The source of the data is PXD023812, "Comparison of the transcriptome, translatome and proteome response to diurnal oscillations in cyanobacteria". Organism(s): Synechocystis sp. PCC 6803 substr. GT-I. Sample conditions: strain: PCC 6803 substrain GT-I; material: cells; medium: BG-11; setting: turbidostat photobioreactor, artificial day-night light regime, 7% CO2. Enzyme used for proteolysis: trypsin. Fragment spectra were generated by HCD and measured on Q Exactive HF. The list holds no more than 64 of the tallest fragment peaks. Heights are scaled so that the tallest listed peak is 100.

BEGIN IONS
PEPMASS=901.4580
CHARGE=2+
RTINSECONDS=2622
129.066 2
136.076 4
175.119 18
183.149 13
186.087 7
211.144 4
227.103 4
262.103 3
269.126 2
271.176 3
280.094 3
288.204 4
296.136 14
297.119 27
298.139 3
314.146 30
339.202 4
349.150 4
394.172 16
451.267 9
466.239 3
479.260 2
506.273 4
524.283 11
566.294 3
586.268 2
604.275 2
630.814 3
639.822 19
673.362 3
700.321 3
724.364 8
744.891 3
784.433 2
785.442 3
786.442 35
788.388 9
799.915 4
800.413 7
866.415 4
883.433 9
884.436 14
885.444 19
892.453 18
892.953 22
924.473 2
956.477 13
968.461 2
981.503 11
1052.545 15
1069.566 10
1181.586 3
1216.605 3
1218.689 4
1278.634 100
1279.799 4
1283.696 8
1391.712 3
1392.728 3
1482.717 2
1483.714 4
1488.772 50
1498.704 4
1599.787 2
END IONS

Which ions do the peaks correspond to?
1278.634 = y12, 1488.772 = y14, 314.146 = b3, 297.119 = b3-NH3, 892.953 = precursor-NH3^2, 639.822 = y12^2, 175.119 = y1, 892.453 = precursor-H2O^2, 394.172 = b4-NH3, 1052.545 = y10, 296.136 = b3-H2O, 183.149 = int PL-CO, 981.503 = y9, 524.283 = b5, 451.267 = y3, 724.364 = y6, 186.087 = b2, 800.413 = y15-NH3^2, 211.144 = int PL, 799.915 = y15-H2O^2, 227.103 = int PE, 136.076 = immonium Y, 506.273 = b5-H2O, 339.202 = int QPL, 288.204 = y2, 744.891 = y14^2, 1392.728 = y13 M+1, 1181.586 = y11, 630.814 = y12-H2O^2, 298.139 = int PEA, 566.294 = y4, 1391.712 = y13, 271.176 = y2-NH3, 129.066 = int AG, 924.473 = y8

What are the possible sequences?
QGQPLPEAGSLGTDYIR, probability 0.99

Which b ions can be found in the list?
b2, b3 and b5.